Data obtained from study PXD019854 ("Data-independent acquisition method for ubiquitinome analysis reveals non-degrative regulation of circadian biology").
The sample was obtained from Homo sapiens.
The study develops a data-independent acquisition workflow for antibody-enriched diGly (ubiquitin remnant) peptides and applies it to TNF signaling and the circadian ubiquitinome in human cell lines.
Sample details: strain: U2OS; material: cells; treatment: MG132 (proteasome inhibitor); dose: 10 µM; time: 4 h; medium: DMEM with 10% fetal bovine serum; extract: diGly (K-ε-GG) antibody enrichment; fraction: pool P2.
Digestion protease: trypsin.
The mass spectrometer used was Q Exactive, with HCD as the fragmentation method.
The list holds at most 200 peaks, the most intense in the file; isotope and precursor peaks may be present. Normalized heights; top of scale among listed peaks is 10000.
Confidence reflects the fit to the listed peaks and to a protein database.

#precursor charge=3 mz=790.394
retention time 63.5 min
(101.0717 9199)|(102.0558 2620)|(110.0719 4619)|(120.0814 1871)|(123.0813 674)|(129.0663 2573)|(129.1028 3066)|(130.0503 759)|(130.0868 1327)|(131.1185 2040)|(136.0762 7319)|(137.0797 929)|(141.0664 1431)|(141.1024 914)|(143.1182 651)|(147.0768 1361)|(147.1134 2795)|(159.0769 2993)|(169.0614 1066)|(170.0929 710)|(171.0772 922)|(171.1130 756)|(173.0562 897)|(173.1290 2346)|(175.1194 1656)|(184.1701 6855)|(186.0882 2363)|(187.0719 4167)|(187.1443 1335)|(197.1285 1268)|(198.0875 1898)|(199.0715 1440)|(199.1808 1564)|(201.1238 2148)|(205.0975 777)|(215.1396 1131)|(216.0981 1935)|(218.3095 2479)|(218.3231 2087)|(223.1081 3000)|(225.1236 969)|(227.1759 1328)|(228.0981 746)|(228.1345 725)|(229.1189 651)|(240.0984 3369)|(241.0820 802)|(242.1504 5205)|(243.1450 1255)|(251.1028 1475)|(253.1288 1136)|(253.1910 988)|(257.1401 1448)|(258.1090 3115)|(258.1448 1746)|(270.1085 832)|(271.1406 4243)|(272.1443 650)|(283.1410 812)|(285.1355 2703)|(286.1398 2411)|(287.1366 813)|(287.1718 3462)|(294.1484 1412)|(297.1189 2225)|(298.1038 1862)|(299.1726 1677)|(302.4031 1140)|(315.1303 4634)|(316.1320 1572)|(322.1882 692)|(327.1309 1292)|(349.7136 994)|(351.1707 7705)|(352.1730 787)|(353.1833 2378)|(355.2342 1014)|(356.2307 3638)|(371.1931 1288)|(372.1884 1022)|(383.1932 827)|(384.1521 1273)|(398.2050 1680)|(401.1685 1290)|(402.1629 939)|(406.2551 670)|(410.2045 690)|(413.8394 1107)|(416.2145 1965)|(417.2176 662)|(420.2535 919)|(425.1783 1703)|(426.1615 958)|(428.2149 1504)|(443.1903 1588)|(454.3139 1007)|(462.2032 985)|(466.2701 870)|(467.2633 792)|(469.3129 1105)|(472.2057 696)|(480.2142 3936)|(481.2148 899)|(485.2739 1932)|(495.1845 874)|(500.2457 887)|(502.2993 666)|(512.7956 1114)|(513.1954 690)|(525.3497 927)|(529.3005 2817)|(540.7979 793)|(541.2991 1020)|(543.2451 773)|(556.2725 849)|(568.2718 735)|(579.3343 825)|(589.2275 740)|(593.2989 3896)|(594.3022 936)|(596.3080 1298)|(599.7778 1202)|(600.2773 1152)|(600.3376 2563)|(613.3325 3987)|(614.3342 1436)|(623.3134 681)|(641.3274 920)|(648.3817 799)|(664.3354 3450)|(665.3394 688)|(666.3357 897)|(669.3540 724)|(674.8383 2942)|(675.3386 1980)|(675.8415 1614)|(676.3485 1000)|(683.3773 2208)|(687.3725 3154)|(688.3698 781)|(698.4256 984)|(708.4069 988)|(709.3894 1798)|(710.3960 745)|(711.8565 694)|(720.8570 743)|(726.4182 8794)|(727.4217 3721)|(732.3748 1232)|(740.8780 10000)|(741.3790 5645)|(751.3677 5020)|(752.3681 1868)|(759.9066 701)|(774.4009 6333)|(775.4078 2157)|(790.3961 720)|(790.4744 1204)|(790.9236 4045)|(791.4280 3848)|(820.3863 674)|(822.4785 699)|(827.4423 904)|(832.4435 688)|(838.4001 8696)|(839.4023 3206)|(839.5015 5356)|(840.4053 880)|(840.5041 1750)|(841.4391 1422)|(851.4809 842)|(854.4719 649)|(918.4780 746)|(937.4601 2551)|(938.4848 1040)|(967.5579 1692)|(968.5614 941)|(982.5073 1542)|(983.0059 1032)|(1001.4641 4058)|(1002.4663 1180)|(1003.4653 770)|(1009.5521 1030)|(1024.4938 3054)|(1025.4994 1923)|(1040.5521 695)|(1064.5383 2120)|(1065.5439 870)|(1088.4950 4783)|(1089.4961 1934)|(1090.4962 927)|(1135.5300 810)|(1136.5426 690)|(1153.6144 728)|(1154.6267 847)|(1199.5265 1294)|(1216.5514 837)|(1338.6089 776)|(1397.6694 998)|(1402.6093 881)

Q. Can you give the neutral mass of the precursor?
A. Neutral mass = 3 × (m/z − 1.00728) = 2368.160 Da.

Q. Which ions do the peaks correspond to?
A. 101.0717 is imm(Q); 102.0558 is imm(E); 129.1028 is y1-H2O; 130.0868 is y1-NH3; 136.0762 is imm(Y); 137.0797 is imm(Y) 13C; 147.1134 is y1; 287.1718 is y3-CH4SO; 294.1484 is y2; 297.1189 is internal QGE-H2O; 299.1726 is internal LQG; 315.1303 is internal QGE; 316.1320 is internal QGE 13C; 351.1707 is y3; 352.1730 is y3 13C; 353.1833 is internal EQI-H2O; 355.2342 is internal QIL; 356.2307 is b2; 371.1931 is internal EQI; 402.1629 is internal GEQS; 416.2145 is y4-CH4SO; 417.2176 is y4-CH4SO 13C; 420.2535 is b6++; 428.2149 is internal LQGE; 443.1903 is internal QGEQ; 462.2032 is y4-H2O; 467.2633 is b3-H2O; 480.2142 is y4; 481.2148 is y4 13C; 485.2739 is b3; 500.2457 is internal K[+114.0429]EQ; 512.7956 is b8++; 529.3005 is y5-CH4SO; 593.2989 is y5; 594.3022 is y5 13C; 596.3080 is b4-NH3; 599.7778 is y11-H2O++; 600.2773 is y11-H2O++ 13C; 600.3376 is y6-CH4SO; 613.3325 is b4; 614.3342 is b4 13C; 664.3354 is y6; 665.3394 is y6 13C; 687.3725 is y7-CH4SO; 688.3698 is y7-CH4SO 13C; 698.4256 is a5; 708.4069 is b5-H2O; 709.3894 is b5-NH3; 710.3960 is b5-NH3 13C; 726.4182 is b5; 727.4217 is b5 13C; 751.3677 is y7; 752.3681 is y7 13C; 774.4009 is y8-CH4SO; 775.4078 is y8-CH4SO 13C; 790.3961 is p+++; 820.3863 is y8-H2O; 822.4785 is b6-NH3; 838.4001 is y8; 839.4023 is y8 13C; 839.5015 is b6; 840.4053 is y8 13C2; 840.5041 is b6 13C; 937.4601 is y9-CH4SO; 967.5579 is b7; 968.5614 is b7 13C; 1001.4641 is y9; 1002.4663 is y9 13C; 1003.4653 is y9 13C2; 1024.4938 is y10-CH4SO; 1025.4994 is y10-CH4SO 13C; 1088.4950 is y10; 1089.4961 is y10 13C; 1090.4962 is y10 13C2; 1153.6144 is b9; 1154.6267 is b9 13C; 1199.5265 is y11-NH3; 1216.5514 is y11; 1402.6093 is y13

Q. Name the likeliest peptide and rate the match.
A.
1) LK[+114.0429]EQILQGEQSYSSALEGM[+15.9949]K [99%]